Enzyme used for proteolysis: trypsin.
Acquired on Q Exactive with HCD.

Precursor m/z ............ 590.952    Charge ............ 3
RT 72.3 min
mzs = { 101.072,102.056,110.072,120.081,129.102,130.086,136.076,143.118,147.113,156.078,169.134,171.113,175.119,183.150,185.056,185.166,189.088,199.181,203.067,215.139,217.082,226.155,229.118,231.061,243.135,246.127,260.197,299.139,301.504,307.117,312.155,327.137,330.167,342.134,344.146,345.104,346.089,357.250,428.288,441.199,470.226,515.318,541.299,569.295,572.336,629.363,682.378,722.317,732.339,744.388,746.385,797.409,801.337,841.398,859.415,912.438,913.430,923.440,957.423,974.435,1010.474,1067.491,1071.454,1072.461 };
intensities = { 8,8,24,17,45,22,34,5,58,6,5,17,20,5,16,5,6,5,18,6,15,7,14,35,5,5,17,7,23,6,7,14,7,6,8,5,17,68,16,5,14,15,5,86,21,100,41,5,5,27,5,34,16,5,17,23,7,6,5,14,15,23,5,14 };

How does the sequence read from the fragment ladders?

The precursor is at m/z 590.952, its charge is 3+, and its neutral mass is 1769.834 Da.

y series, read from the C-terminus, beginning at water plus a proton (19.018):
y1 147.113: +128.095 = K
y2 260.197: +113.084 = L/I
y3 357.250: +97.053 = P
y4 428.288: +71.038 = A
y5 515.318: +87.030 = S
y6 572.336: +57.018 = G
y7 629.363: +57.027 = G
y8 744.388: +115.025 = D
y9 859.415: +115.027 = D
y10 974.435: +115.020 = D
The gap from the last y ion to the whole peptide (MH+) is 796.41, which corresponds to an unresolved gap

Start at 1.007 (a proton) and follow the b series from the N-terminus:
b2 226.155: +225.148 = a gap that could be K + P
b4 470.226: +244.071 = a gap that could be D + E, or M(+15.99) + P
b5 569.295: +99.069 = V
b6 682.378: +113.083 = L/I
b7 797.409: +115.031 = D
b8 912.438: +115.029 = D

Partial sequence: <gap 225.148><gap 244.071>VLDDDDGGSAPLK. I and L are not distinguished.

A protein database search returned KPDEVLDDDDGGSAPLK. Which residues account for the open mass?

Gap 225.148 -> KP (225.148)
Gap 244.071 -> DE (244.070)
Whole peptide: calculated 1769.832 Da, measured 1769.834.

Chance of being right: 99%
Annotation: y1+ 147.113, y2+ 260.197, y3+ 357.250, y4+ 428.288, y5+ 515.318, y6+ 572.336, y7+ 629.363, y8+ 744.388, y9+ 859.415, y10+ 974.435, b2+ 226.155, b4+ 470.226, b5+ 569.295, b6+ 682.378, b7+ 797.409, b8+ 912.438, y1-H2O+ 129.102, y1-NH3+ 130.086, y9-H2O+ 841.398, y10-NH3+ 957.423, y11-H2O+ 1071.454, a5+ 541.299, int. DD-CO 203.067, int. EV 229.118, int. DD 231.061, int. DEV 344.146, int. DDGG 345.104, int. DDD 346.089, int. PDEV 441.199, E immonium 102.056